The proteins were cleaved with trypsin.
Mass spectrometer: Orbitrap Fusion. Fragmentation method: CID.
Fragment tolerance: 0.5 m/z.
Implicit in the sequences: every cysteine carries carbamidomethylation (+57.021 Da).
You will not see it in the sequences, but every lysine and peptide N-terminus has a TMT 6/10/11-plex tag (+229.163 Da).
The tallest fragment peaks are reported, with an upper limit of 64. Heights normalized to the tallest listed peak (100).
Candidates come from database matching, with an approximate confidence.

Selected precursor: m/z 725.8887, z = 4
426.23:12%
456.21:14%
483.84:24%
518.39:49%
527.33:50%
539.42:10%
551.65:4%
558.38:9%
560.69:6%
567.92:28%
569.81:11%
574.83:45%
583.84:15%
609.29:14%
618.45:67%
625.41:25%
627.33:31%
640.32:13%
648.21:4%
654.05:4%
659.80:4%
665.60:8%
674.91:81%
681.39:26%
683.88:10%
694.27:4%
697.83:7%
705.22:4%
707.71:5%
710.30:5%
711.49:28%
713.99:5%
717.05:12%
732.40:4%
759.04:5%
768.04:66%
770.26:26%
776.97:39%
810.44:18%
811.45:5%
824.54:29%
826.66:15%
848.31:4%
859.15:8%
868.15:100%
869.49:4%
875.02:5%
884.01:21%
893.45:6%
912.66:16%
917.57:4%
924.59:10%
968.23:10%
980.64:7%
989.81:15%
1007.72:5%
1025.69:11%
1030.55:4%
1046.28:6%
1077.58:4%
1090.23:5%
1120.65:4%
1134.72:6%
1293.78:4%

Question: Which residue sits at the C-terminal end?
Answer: R, arginine.

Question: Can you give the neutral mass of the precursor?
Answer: 2899.526 Da [(m/z − 1.00728) × 4].

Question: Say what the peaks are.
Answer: [(456.21, "y4"), (527.33, "y5"), (640.32, "y6"), (711.49, "y7"), (810.44, "y8"), (1077.58, "y11"), (539.42, "y11 2+"), (1134.72, "y12"), (567.92, "y12 2+"), (625.41, "y13 2+"), (674.91, "y14 2+"), (732.40, "y15 2+"), (768.04, "y16 2+"), (824.54, "y17 2+"), (868.15, "y18 2+"), (924.59, "y19 2+"), (968.23, "y20 2+"), (1025.69, "y21 2+"), (1090.23, "y22 2+"), (609.29, "b3"), (426.23, "b5 2+"), (483.84, "b6 2+"), (583.84, "b8 2+"), (627.33, "b9 2+"), (683.88, "b10 2+"), (776.97, "b12 2+"), (826.66, "b13 2+"), (884.01, "b14 2+"), (912.66, "b15 2+"), (989.81, "b17 2+"), (811.45, "y8 isotope")]

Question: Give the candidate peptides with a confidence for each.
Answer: {"ELHLEDSISLADVDGPGLVALAGHSR": "near certain"}